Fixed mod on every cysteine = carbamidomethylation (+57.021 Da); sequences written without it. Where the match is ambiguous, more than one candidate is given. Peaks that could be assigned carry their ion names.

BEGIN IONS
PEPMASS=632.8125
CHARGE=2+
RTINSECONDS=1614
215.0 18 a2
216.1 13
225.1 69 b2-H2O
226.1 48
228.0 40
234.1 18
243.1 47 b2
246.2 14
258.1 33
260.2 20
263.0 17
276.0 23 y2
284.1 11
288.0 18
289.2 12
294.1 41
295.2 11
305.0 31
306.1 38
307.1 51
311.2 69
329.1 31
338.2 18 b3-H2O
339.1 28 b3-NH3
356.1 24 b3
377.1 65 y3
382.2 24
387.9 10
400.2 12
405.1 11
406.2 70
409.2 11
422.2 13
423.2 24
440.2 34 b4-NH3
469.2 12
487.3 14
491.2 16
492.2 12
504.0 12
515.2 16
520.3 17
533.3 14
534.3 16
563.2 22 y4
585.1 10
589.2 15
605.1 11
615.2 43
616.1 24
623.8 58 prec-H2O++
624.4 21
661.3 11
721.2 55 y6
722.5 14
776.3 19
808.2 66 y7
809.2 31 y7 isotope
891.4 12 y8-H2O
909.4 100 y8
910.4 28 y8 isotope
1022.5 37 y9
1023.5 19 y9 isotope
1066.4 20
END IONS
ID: QNITSGTWTEK, confident
Modifications: none
Molecular formula: C54H85N15O20
Calculated mass: 1263.6095 Da
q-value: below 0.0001
Taxon: Bacillus subtilis
Order not fixed by the main ion series: Q1-N2, G6-T7, E10-K11

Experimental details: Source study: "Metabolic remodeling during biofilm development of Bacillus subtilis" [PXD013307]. The sample comes from Bacillus subtilis subsp. subtilis NCIB 3610 = ATCC 6051 = DSM 10. Recorded for this sample: strain: NCIB 3610; material: pellicle biofilm cells; time: 28 h. Digest: trypsin. Fragmentation type: HCD. Fragment tolerance: 0.5 m/z.